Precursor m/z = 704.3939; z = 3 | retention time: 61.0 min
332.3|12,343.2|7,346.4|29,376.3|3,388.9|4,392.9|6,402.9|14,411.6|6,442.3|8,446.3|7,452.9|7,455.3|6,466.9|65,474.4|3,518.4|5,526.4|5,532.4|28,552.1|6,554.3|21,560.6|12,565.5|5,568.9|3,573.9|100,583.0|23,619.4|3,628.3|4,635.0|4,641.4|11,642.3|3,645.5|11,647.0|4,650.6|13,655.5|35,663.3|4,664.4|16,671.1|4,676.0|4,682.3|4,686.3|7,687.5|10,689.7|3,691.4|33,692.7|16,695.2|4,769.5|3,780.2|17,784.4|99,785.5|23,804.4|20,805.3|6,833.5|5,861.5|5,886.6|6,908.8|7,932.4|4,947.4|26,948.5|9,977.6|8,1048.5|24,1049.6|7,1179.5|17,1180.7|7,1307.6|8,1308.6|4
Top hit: [TMT6plex]-PQVHIQMTYPLQGLTR, very strong, 99%
Calculated monoisotopic mass: 2110.1560 Da; Precursor mass error: +1.8 ppm; Explained intensity: 75%; Bond coverage: 11 of 15; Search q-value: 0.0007; Source protein: Cell adhesion molecule 1 (CADM1, Q9BY67); Protein positions: 243-258; Taxon: Homo sapiens; Measured neutral mass: 2110.160 Da
Peak assignments:
332.3|12 n/a,343.2|7 n/a,346.4|29 b4^2,376.3|3 n/a,388.9|4 n/a,392.9|6 n/a,402.9|14 b5^2,411.6|6 n/a,442.3|8 n/a,446.3|7 y4,452.9|7 n/a,455.3|6 b2,466.9|65 b6^2,474.4|3 y8^2,518.4|5 n/a,526.4|5 n/a,532.4|28 b7^2,552.1|6 n/a,554.3|21 b3,560.6|12 n/a,565.5|5 n/a,568.9|3 n/a,573.9|100 b8-H2O^2,583.0|23 b8^2,619.4|3 n/a,628.3|4 n/a,635.0|4 n/a,641.4|11 n/a,642.3|3 n/a,645.5|11 y11-H2O^2,647.0|4 n/a,650.6|13 n/a,655.5|35 b9-H2O^2,663.3|4 n/a,664.4|16 b9^2,671.1|4 n/a,676.0|4 n/a,682.3|4 n/a,686.3|7 n/a,687.5|10 y6,689.7|3 n/a,691.4|33 b4,692.7|16 n/a,695.2|4 n/a,769.5|3 b11^2,780.2|17 n/a,784.4|99 y7,785.5|23 y7 iso1,804.4|20 b5,805.3|6 b5 iso1,833.5|5 b12^2,861.5|5 n/a,886.6|6 n/a,908.8|7 n/a,932.4|4 b6,947.4|26 y8,948.5|9 y8 iso1,977.6|8 n/a,1048.5|24 y9,1049.6|7 y9 iso1,1179.5|17 y10,1180.7|7 y10 iso1,1307.6|8 y11,1308.6|4 y11 iso1

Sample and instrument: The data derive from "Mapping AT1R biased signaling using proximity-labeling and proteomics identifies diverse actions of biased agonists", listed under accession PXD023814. Sample organism: Homo sapiens. Sample details: material: cells (streptavidin-enriched proximity-labeled proteins); genotype: doxycycline-inducible AT1R-APEX overexpression; extract: biotin-streptavidin enrichment; method: TMT multiplexed labeling, Orbitrap. The digest was prepared with trypsin. Tandem mass spectra were obtained by CID. Fragment m/z values are accurate only to about 0.5.